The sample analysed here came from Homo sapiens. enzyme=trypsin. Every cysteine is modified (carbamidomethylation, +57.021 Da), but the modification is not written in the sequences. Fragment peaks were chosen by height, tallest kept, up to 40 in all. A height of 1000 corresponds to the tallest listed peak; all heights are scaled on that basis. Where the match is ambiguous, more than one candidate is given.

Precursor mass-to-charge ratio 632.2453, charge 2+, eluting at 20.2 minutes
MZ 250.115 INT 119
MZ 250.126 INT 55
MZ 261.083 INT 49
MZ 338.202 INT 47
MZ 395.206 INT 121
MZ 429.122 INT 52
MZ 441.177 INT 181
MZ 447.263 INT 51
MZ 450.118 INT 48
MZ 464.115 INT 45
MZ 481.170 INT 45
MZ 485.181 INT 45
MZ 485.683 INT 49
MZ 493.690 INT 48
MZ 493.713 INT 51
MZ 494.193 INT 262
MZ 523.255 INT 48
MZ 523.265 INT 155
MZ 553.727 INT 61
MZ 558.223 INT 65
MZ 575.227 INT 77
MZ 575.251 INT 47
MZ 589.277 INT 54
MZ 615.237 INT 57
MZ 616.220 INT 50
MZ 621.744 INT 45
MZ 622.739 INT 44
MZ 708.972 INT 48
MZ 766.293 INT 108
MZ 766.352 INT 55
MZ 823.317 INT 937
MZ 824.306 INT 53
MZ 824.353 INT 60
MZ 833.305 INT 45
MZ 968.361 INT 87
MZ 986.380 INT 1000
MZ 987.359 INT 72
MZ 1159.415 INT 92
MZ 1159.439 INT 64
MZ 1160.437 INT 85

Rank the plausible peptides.
NYYGY[+79.9663]QGYR (99%)

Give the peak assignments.
m/z 395.206: y3
m/z 429.122: internal GY[+79.9663]Q
m/z 441.177: b3
m/z 481.170: b4-17
m/z 485.181: y7-17(2+)
m/z 485.683: y7-17(2+) M+1
m/z 493.690: y7(2+)
m/z 523.265: y4
m/z 575.227: y8(2+)
m/z 766.293: y5
m/z 823.317: y6
m/z 986.380: y7

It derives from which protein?
Heterogeneous nuclear ribonucleoprotein U-like protein 2 (HNRNPUL2, Q1KMD3), residues 739 to 747.

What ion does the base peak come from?
The peak at m/z 986.380 comes from y7, that is, the last 7 residues (YGYQGYR), charge 1+.